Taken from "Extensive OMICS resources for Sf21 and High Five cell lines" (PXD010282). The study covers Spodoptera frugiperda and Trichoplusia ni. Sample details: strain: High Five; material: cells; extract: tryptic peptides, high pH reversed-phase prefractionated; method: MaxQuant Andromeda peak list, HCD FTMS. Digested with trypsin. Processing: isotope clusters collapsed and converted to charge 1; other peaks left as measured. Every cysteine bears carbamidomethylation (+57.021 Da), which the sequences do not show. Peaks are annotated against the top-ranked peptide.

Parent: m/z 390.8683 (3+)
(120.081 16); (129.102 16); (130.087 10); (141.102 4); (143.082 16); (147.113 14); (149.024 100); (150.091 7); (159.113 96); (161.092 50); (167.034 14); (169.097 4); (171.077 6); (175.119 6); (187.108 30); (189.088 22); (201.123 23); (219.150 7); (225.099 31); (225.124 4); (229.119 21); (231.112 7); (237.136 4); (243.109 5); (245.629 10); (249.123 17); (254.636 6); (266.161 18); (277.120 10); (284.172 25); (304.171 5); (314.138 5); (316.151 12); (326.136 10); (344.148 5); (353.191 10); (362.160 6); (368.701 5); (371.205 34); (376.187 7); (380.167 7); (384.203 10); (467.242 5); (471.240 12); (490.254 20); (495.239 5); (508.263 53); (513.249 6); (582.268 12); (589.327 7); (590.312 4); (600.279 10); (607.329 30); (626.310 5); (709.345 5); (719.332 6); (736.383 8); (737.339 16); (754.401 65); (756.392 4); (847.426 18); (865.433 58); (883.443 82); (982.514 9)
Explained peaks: y1 = 147.11 | y2 = 284.17 | y3 = 371.21 | y4 = 508.26 | y4^2 = 254.64 | y5 = 607.33 | y5^2 = 304.17 | y6 = 754.40 | y7 = 883.44 | y8 = 982.51 | b2 = 189.09 | y1-H2O = 129.10 | y1-NH3 = 130.09 | y2-H2O = 266.16 | y3-H2O = 353.19 | y4-H2O = 490.25 | y4-H2O^2 = 245.63 | y5-H2O = 589.33 | y5-NH3 = 590.31 | y6-H2O^2 = 368.70 | y7-H2O = 865.43 | b2-H2O = 171.08 | a2 = 161.09 | internal SV-CO = 159.11 | internal SV-H2O = 169.10 | internal SV = 187.11 | internal VE-CO = 201.12 | internal HS = 225.10 | internal VE = 229.12 | internal VH = 237.14 | internal EF-CO = 249.12 | internal EF = 277.12 | internal SVE = 316.15 | internal HSH-H2O = 344.15 | internal HSH = 362.16 | internal VEF = 376.19 | internal FVH = 384.20 | internal EFVH = 513.25 | Imm-F = 120.08
Peptide call: TSVEFVHSHK
Conf.: high
Alternative assignments: n/a
Mods: none
Theoretical neutral mass: 1169.5829 Da
Error: +0.1 ppm
Protein match: Protein NipSnap (LOC113502831, A0A7E5WI40)
Residues: 84-93
Organism: Trichoplusia ni
Neutral mass: 1169.583 Da
Order taken from the database: T1-S2